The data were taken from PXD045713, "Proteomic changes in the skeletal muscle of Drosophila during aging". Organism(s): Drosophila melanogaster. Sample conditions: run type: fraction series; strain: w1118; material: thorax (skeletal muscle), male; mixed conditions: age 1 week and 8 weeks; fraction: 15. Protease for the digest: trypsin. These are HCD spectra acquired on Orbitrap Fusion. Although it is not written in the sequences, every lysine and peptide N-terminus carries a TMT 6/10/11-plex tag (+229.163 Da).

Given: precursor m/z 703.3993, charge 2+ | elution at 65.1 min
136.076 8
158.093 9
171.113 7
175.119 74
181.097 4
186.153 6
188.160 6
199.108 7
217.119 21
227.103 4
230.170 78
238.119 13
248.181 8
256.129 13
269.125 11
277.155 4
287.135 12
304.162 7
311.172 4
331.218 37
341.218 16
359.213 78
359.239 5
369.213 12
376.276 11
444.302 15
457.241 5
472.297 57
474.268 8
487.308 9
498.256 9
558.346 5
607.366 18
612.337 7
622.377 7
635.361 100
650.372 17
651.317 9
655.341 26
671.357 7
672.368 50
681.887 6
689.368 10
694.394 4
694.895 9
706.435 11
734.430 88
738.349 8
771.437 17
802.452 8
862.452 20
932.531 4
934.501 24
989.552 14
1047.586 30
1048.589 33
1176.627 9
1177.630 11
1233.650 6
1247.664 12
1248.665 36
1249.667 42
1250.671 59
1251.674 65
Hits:
* ELYVPTGIER | confident
PTMs: only the fixed ones
Theoretical neutral mass: 1404.7816 Da
Precursor error: +1.8 ppm
Explained intensity: 66%
Bonds covered: 8 of 9
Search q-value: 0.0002
Source protein: Fatty acid synthase (FASN2, M9PB21)
Location: 1063-1072
Species: Drosophila melanogaster
Precursor neutral mass: 1404.784 Da
Peaks accounted for:
175.119: y1+ +R
304.162: y2+ +E
474.268: y4+ +GI
672.368: y6+ +PT
771.437: y7+ +V
934.501: y8+ +Y
1047.586: y9+ +L
359.213: b1+ +E
472.297: b2+ +L
635.361: b3+ +Y
734.430: b4+ +V
932.531: b6+ +PT
989.552: b7+ +G
158.093: y1-NH3+
287.135: y2-NH3+
457.241: y4-NH3+
655.341: y6-NH3+
331.218: a1+
444.302: a2+
607.366: a3+
706.435: a4+
694.394: prec-H2O++
171.113: int(GI)
181.097: int(PT-H2O)
199.108: int(PT)
238.119: int(PTG-H2O)
256.129: int(PTG)
277.155: int(LY)
369.213: int(PTGI)
498.256: int(PTGIE)
136.076: imm. Y
230.170: intact tag
1048.589: y9+ isotope